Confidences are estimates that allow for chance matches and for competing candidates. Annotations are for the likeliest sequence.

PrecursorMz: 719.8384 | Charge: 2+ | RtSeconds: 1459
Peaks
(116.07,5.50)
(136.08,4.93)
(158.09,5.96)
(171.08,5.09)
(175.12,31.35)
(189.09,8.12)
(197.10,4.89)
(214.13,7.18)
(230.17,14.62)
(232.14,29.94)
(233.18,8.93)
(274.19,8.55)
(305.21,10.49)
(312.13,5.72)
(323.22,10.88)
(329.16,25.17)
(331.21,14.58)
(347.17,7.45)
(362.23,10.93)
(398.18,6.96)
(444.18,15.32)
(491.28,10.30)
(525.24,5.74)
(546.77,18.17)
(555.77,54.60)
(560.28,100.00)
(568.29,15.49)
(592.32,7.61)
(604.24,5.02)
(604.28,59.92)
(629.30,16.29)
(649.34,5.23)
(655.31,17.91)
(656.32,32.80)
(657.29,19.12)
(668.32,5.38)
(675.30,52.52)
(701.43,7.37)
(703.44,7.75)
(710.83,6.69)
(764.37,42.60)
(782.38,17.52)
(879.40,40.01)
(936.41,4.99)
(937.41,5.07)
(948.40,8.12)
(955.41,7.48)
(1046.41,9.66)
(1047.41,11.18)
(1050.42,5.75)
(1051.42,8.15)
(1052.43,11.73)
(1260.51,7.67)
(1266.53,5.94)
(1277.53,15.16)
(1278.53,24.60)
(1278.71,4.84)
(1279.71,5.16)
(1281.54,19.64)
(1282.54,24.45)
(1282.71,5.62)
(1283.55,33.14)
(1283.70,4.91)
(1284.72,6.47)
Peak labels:
560.28	y6
675.30	y7 +D
948.40	y10 +TGD
362.23	b1 +[TMTpro]-G
491.28	b2 +E
592.32	b3 +T
649.34	b4 +G
764.37	b5 +D
879.40	b6 +D
936.41	b7 +G
546.77	b8++ +R
604.28	b9++ +D
657.29	y7-H2O
710.83	p-H2O++
214.13	int GR
329.16	int DGR
444.18	int DDGR
305.21	tag ion
Candidate sequences: {"[TMTpro]-GETGDDGRDGVG": 0.99}
Precursor error: -2.4 ppm | Backbone bonds with an ion: 9 of 11 | Source protein: Collagen alpha-3(VI) chain (COL6A3, P12111) | Position in protein: 2291-2302 | Species: Homo sapiens | Observed mass: 1437.662 Da | Order not fixed by the main ion series: G10-G12

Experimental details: The sample under study is from Homo sapiens. The enzyme used for digestion was trypsin. The measurements used Orbitrap Exploris 480 as the mass spectrometer and HCD for fragmentation.